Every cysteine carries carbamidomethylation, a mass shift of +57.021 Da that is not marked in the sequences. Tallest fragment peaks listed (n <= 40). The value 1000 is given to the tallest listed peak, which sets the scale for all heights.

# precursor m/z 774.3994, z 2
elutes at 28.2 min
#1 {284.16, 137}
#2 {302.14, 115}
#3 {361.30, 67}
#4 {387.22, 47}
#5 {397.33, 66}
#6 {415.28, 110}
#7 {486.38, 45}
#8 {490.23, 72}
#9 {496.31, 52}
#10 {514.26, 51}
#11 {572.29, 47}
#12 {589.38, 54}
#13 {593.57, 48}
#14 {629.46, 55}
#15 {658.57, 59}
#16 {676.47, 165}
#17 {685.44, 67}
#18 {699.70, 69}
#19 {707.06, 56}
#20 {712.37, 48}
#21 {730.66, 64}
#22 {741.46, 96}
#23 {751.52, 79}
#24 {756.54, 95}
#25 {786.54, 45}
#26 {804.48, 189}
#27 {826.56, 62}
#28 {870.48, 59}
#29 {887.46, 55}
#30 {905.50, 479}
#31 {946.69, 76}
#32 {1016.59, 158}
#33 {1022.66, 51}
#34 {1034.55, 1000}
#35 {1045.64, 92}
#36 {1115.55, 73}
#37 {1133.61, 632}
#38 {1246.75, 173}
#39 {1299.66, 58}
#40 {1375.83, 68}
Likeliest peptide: ATELVETQSVESVR 99%
PTMs: none
Chemical formula: C64H110N18O26
Share of listed intensity explained: 77%
Order not shown by the fragments: A1-T2, S12-R14
Annotation: 1034.55 [y9] | 1133.61 [y10] | 905.50 [y8] | 804.48 [y7] | 1246.75 [y11] | 676.47 [y6] | 1016.59 [y9-H2O] | 284.16 [b3-H2O] | 302.14 [b3] | 415.28 [b4] | 1115.55 [y10-H2O] | 490.23 [y4] | 1375.83 [y12] | 361.30 [y3] | 397.33 [b4-H2O] | 887.46 [y8-H2O] | 589.38 [y5] | 496.31 [b5-H2O] | 514.26 [b5] | 572.29 [y5-NH3] | 387.22 [a4] | 486.38 [a5] | 786.54 [y7-H2O]

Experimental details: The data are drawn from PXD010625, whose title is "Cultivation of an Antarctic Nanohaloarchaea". The sample: run type: fraction series; organism: Candidatus Nanohaloarchaeum antarcticus with Halorubrum lacusprofundi (enrichment co-culture); material: cells (whole cell protein extract); extract: SDS-PAGE gel slice, in-gel trypsin digest; fraction: gel slice 95-175 kDa. Digestion of the proteins employed trypsin. Tandem mass spectra were obtained on Orbitrap Fusion Lumos. MS2 resolution: low (0.5 m/z tolerance).